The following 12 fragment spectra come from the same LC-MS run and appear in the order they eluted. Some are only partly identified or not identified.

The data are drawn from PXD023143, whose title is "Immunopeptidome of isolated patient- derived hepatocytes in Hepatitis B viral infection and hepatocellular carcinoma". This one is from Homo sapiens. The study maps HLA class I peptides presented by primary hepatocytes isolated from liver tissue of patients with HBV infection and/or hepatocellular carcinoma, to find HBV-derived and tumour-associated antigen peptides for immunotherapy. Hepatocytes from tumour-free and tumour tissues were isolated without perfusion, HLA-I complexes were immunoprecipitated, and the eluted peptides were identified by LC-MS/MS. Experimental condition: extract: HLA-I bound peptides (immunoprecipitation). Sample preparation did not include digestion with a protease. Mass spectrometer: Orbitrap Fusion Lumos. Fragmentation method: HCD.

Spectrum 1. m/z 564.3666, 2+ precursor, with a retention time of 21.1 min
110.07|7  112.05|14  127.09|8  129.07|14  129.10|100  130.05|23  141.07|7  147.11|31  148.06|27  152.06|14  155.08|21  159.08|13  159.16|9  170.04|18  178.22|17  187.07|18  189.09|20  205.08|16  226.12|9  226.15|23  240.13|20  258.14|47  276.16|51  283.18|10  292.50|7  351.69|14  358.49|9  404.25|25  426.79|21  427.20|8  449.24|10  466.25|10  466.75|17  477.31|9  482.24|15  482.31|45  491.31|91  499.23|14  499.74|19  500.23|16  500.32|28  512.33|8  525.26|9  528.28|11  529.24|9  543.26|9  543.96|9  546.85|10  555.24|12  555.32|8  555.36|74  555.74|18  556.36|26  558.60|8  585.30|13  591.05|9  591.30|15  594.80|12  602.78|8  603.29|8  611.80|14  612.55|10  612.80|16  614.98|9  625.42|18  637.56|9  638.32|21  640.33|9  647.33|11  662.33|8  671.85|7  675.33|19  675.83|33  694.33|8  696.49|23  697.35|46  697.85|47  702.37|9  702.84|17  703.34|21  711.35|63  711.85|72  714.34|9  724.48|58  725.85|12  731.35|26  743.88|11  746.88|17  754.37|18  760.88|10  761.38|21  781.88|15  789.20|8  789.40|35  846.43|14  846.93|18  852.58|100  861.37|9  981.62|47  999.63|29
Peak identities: [(129.10, "y1-H2O"), (147.11, "y1"), (258.14, "y2-H2O"), (276.16, "y2"), (404.25, "y3"), (426.79, "b7++"), (482.31, "b8-H2O++"), (491.31, "b8++"), (500.32, "y8++"), (512.33, "b4"), (555.36, "prec-H2O++"), (625.42, "b5"), (696.49, "a6"), (724.48, "b6"), (852.58, "b7"), (981.62, "b8"), (999.63, "y8")]
Proposed sequence: KRLNLVKEK
Confidence in the match: fair, 75%
Lower-ranked matches: KPRKTLKEK [speculative, 15%]
Different peptides fit this precursor.

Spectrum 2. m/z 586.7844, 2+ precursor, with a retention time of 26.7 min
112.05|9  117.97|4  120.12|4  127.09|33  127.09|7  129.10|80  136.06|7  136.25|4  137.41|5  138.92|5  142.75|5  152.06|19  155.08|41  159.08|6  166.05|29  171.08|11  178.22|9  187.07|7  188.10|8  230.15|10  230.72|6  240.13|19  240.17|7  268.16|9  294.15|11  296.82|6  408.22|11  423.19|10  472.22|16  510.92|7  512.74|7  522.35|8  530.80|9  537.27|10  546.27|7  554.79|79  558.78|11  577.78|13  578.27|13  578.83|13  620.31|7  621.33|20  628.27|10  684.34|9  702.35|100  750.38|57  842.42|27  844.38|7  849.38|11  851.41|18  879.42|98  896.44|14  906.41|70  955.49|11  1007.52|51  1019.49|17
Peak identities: [(166.05, "y1"), (230.15, "y2-CH4SO"), (294.15, "y2"), (423.19, "y3"), (554.79, "prec-CH4SO++"), (577.78, "prec-H2O++"), (578.27, "prec-NH3++"), (621.33, "b5"), (750.38, "b6"), (879.42, "b7"), (1007.52, "b8")]
Proposed sequence: YRTSIEEKM[+15.9949]
Confidence in the match: good, 85%
Lower-ranked matches: other [speculative, 15%]
Bond coverage: 4 of 8
Protein: E3 ubiquitin-protein ligase RNF216 (RNF216, Q9NWF9)

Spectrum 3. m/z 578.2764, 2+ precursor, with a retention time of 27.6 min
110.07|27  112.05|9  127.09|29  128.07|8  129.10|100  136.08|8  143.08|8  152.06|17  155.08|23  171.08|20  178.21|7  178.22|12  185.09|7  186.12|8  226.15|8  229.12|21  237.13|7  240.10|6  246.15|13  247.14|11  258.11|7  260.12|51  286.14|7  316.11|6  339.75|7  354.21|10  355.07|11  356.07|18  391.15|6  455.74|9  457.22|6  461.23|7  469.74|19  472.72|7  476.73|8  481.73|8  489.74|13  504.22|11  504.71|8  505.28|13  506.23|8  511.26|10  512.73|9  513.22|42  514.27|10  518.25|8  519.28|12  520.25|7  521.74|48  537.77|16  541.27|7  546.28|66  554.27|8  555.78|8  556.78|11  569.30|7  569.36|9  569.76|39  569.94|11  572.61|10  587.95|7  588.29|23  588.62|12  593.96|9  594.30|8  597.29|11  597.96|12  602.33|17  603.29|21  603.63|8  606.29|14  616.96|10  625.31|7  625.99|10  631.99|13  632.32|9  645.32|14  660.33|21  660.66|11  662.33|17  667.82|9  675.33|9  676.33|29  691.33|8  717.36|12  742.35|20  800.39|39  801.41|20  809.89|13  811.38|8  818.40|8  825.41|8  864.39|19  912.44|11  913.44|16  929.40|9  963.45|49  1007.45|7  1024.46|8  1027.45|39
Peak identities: [(136.08, "immonium Y"), (229.12, "y2-NH3"), (246.15, "y2"), (504.22, "b8-NH3++"), (512.73, "b8++"), (546.28, "prec-CH4SO++"), (569.76, "prec-NH3++"), (602.33, "y5"), (717.36, "y6"), (800.39, "y7-CH4SO"), (864.39, "y7"), (963.45, "y8-CH4SO"), (1024.46, "b8"), (1027.45, "y8")]
Proposed sequence: KYM[+15.9949]DRAENI
Confidence in the match: good, 90%
Lower-ranked matches: -
Bond coverage: 6 of 8
Protein: MIT domain-containing protein 1 (MITD1, Q8WV92)

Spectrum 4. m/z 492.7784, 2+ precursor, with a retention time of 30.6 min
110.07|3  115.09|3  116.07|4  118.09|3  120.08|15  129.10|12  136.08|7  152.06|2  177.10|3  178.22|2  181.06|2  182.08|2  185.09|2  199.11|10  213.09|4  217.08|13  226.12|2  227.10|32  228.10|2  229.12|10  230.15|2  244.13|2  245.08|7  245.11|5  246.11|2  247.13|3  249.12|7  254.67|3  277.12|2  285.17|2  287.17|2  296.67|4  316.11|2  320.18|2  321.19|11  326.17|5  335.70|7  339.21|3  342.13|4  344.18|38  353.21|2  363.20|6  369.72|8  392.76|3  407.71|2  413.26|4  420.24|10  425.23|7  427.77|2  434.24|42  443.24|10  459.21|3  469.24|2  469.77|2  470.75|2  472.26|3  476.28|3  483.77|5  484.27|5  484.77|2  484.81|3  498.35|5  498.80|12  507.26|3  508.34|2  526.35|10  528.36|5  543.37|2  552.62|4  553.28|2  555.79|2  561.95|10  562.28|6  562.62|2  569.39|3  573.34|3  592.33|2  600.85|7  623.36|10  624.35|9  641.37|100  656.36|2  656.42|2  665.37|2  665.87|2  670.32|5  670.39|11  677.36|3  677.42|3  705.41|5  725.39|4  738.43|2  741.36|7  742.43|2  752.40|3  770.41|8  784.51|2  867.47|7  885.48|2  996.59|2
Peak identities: [(118.09, "y1"), (185.09, "int DP-CO"), (199.11, "int PE-CO"), (213.09, "int DP"), (227.10, "int PE"), (229.12, "y2-H2O"), (247.13, "y2"), (254.67, "b4-H2O++"), (285.17, "b2"), (321.19, "b5++"), (326.17, "y3-H2O"), (342.13, "int DPE"), (344.18, "y3"), (369.72, "b6++"), (413.26, "b3"), (425.23, "b7-H2O++"), (434.24, "b7++"), (459.21, "y4"), (483.77, "prec-H2O++"), (484.27, "prec-H2O++ isotope"), (498.35, "a4"), (508.34, "b4-H2O"), (526.35, "b4"), (623.36, "b5-H2O"), (624.35, "b5-NH3"), (641.37, "b5"), (738.43, "b6"), (867.47, "b7")]
Proposed sequence: RQKIDPEV
Confidence in the match: good, 95%
Lower-ranked matches: -
Bond coverage: 6 of 7
Protein: Phosphomannomutase 1 (PMM1, Q92871)

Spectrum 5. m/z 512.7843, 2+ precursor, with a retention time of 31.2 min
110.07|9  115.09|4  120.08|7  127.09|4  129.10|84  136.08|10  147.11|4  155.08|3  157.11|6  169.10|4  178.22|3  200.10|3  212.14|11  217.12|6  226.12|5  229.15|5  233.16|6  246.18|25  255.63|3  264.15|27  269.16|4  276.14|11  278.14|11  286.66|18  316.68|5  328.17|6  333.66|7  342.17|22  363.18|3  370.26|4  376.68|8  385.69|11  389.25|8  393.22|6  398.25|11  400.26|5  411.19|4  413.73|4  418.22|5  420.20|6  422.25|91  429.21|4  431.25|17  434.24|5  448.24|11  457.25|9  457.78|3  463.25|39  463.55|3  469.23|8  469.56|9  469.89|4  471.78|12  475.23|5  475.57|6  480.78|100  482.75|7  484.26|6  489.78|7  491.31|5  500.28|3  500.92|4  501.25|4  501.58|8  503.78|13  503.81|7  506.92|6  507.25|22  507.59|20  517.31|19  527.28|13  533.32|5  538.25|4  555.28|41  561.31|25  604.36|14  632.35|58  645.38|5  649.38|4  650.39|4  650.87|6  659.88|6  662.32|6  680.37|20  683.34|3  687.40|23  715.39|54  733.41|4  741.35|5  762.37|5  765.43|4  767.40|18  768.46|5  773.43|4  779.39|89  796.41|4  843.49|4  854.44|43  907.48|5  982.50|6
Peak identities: [(136.08, "immonium Y"), (229.15, "y2-NH3"), (246.18, "y2"), (316.68, "b5++"), (370.26, "a3"), (393.22, "y3"), (398.25, "b3"), (400.26, "y4-CH4SO"), (480.78, "prec-CH4SO++"), (503.78, "prec-H2O++"), (533.32, "a4"), (561.31, "b4"), (604.36, "a5"), (632.35, "b5"), (715.39, "b6-CH4SO"), (762.37, "b6-NH3"), (779.39, "b6"), (843.49, "b7-CH4SO"), (907.48, "b7")]
Proposed sequence: RQLYAM[+15.9949]KV
Confidence in the match: good, 85%
Lower-ranked matches: other [speculative, 15%]
Bond coverage: 5 of 7
Protein: Ribosomal protein S6 kinase alpha-3 (RPS6KA3, P51812)
Likely interfering peptide: FRNHQSSYQTRL, 3+, precursor 512.93. Ions: y3 389.25, b3 418.22, y4 517.31, b4 555.28, y5 680.37, b5 683.34, y7 854.44, y8 982.50

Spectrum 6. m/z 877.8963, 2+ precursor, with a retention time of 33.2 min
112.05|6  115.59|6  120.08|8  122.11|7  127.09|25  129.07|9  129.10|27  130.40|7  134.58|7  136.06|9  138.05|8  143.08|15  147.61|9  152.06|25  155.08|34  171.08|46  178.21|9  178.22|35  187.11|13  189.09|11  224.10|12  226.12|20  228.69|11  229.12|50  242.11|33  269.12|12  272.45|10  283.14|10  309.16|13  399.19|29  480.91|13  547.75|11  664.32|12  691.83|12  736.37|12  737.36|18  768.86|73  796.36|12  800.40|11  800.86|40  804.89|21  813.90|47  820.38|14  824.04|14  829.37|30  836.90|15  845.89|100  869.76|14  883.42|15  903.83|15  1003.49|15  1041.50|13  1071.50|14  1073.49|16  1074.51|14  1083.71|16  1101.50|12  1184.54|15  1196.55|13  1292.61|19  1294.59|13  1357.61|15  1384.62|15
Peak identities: no assignments
Proposed sequence: unidentified

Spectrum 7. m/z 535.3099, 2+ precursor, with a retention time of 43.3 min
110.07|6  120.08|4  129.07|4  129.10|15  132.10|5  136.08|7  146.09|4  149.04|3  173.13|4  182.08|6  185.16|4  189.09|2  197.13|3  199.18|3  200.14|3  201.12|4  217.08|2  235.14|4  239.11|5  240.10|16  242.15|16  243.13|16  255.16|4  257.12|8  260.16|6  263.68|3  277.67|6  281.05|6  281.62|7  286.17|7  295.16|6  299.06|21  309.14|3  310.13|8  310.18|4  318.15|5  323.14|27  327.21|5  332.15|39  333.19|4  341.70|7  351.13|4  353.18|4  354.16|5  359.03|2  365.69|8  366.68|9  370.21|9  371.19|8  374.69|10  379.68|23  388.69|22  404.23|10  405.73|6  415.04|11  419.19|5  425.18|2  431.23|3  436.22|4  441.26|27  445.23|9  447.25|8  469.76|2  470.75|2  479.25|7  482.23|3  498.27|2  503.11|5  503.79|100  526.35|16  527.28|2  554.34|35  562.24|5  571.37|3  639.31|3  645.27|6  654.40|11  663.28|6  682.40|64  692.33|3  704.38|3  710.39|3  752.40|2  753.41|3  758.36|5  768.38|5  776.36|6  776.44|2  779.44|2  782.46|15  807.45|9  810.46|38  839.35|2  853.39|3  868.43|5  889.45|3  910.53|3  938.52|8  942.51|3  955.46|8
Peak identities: [(132.10, "y1"), (242.15, "y2-H2O"), (243.13, "y2-NH3"), (260.16, "y2"), (277.67, "b5++"), (327.21, "b3"), (333.19, "b6-NH3++"), (341.70, "b6++"), (370.21, "y3-H2O"), (371.19, "y3-NH3"), (405.73, "b7++"), (441.26, "b4"), (469.76, "b8++"), (498.27, "y4-H2O"), (526.35, "a5"), (554.34, "b5"), (654.40, "a6"), (682.40, "b6"), (782.46, "a7"), (810.46, "b7"), (910.53, "a8"), (938.52, "b8")]
Proposed sequence: RVANIQQQL
Confidence in the match: good, 90%
Lower-ranked matches: -
Bond coverage: 6 of 8
Protein: Protein WWC3 (WWC3, Q9ULE0)

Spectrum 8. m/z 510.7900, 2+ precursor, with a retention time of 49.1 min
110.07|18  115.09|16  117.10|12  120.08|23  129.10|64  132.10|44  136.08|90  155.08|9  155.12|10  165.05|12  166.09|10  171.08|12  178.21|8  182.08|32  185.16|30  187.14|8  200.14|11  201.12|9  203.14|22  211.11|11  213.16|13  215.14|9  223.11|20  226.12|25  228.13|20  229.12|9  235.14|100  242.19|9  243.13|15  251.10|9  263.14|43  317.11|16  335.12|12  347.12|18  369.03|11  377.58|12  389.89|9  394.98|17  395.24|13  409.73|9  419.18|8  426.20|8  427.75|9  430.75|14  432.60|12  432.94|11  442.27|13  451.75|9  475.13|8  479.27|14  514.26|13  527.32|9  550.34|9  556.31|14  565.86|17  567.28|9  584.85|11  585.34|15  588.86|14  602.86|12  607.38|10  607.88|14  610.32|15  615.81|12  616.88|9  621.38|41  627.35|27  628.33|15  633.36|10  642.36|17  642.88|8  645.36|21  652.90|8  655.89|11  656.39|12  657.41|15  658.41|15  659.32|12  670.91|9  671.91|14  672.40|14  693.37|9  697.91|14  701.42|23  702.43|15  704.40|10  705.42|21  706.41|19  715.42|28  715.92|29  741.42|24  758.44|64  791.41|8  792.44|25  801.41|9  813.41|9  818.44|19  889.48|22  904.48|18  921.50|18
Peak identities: [(132.10, "y1"), (136.08, "immonium Y"), (203.14, "y2"), (235.14, "a2"), (263.14, "b2"), (409.73, "b7++"), (442.27, "int LKEA"), (627.35, "y6-H2O"), (628.33, "y6-NH3"), (633.36, "b5"), (645.36, "y6"), (704.40, "b6"), (758.44, "y7"), (801.41, "b7-NH3"), (818.44, "b7"), (889.48, "b8"), (904.48, "y8-NH3"), (921.50, "y8")]
Proposed sequence: VYLKEANAI
Confidence in the match: good, 95%
Lower-ranked matches: -
Bond coverage: 7 of 8
Protein: Kinesin-like protein KIF1B (KIF1B, O60333)

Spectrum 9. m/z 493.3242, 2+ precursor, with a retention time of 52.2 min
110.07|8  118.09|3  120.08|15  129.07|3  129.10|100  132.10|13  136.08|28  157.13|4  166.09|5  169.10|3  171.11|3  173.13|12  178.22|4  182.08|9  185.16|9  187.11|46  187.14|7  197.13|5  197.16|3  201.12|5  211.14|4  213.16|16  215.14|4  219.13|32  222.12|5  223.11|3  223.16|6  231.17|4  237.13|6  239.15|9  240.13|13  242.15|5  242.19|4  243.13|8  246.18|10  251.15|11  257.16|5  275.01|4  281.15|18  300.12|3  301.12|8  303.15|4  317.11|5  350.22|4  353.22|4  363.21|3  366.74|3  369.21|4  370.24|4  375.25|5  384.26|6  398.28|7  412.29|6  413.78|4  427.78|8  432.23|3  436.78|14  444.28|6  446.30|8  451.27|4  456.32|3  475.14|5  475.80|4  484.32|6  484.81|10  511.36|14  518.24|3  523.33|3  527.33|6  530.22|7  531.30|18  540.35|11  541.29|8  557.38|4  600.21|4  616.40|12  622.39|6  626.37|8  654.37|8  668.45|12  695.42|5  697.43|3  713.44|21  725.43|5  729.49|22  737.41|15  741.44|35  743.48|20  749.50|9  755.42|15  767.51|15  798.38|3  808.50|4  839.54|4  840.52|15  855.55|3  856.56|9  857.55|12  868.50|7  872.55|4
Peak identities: [(118.09, "y1"), (201.12, "y2-H2O"), (219.13, "y2"), (239.15, "b3-H2O"), (240.13, "b3-NH3"), (242.15, "int AGI"), (257.16, "b3"), (353.22, "b4-NH3"), (370.24, "b4"), (375.25, "b8-H2O++"), (384.26, "b8++"), (398.28, "int IKGV"), (412.29, "int GIIK"), (484.32, "prec-H2O++"), (484.81, "prec-NH3++"), (616.40, "y6"), (668.45, "b7"), (729.49, "y7"), (749.50, "b8-H2O"), (767.51, "b8"), (839.54, "y9-H2O"), (840.52, "y9-NH3"), (857.55, "y9")]
Proposed sequence: KAGIIKGVTV
Confidence in the match: fair, 80%
Lower-ranked matches: KAGIIGKVTV [speculative, 10%]
The order of two neighbouring residues is in doubt.
Likely interfering peptide: RQGQAITLV, 2+, precursor 493.29. Ions: y2 231.17, b5 541.29, b6 654.37, b7 755.42, b8 868.50

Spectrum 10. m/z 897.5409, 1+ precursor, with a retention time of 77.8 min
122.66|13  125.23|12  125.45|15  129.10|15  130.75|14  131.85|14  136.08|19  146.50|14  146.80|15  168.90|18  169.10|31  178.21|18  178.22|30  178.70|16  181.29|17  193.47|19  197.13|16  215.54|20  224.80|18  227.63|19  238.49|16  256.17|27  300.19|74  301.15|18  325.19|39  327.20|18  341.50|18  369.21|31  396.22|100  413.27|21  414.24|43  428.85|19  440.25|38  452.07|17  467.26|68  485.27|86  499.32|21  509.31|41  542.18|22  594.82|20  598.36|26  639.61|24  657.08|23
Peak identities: [(256.17, "b3"), (300.19, "y3"), (301.15, "int AASA"), (327.20, "b4"), (369.21, "int SALP"), (396.22, "b5-H2O"), (413.27, "y4"), (414.24, "b5"), (467.26, "b6-H2O"), (485.27, "b6"), (598.36, "b7")]
Proposed sequence: ALAASALPAL
Confidence in the match: good, 95%
Lower-ranked matches: -
Bond coverage: 5 of 9
Protein: Large ribosomal subunit protein uL4 (RPL4, P36578)

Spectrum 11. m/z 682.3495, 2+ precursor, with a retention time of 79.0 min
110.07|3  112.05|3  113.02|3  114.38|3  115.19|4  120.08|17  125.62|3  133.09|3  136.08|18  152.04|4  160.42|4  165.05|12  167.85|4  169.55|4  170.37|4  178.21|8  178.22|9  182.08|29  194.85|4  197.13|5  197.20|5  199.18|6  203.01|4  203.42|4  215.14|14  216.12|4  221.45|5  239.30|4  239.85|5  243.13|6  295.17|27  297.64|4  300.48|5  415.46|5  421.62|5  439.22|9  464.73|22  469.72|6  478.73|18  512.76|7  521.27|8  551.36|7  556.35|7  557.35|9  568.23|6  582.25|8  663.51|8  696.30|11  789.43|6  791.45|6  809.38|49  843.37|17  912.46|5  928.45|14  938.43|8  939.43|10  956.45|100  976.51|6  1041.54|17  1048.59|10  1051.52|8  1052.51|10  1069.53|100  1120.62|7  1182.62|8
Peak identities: [(110.07, "immonium H"), (120.08, "immonium F"), (136.08, "immonium Y"), (182.08, "y1"), (197.13, "b2-H2O"), (215.14, "b2"), (295.17, "y2"), (469.72, "b8-H2O++"), (478.73, "b8++"), (582.25, "b5"), (809.38, "b7"), (928.45, "a8"), (938.43, "b8-H2O"), (956.45, "b8"), (1041.54, "a9"), (1051.52, "b9-H2O"), (1052.51, "b9-NH3"), (1069.53, "b9"), (1182.62, "b10")]
Proposed sequence: LTDDHVQFLIY
Confidence in the match: good, 95%
Lower-ranked matches: -
Bond coverage: 6 of 10
Protein: Mitogen-activated protein kinase 14 (MAPK14, Q16539)

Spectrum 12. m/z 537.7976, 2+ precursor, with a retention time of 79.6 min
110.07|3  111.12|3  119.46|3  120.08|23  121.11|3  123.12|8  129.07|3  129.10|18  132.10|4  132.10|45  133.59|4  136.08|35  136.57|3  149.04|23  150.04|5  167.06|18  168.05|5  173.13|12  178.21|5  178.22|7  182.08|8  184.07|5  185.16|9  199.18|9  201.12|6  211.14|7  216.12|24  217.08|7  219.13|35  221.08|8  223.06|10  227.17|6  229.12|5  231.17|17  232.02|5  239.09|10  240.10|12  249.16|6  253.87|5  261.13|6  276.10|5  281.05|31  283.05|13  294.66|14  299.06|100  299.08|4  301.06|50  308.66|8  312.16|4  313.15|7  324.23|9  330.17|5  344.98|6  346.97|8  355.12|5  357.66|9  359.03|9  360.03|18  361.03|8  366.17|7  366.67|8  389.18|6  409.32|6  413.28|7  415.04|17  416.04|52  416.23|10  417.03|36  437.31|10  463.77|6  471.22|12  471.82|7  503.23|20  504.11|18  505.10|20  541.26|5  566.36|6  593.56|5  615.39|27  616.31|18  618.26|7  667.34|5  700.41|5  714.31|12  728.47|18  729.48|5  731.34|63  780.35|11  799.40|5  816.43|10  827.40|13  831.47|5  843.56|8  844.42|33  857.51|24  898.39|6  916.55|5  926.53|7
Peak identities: [(132.10, "y1"), (231.17, "y2"), (261.13, "b2"), (389.18, "b3"), (503.23, "b4"), (616.31, "b5"), (667.34, "b6-CH4SO"), (714.31, "b6-NH3"), (731.34, "b6"), (816.43, "a7"), (827.40, "b7-NH3"), (844.42, "b7")]
Proposed sequence: IM[+15.9949]QNIDLVI
Confidence in the match: firm, 99%
Lower-ranked matches: -
Bond coverage: 7 of 8
Protein: Dymeclin (DYM, Q7RTS9)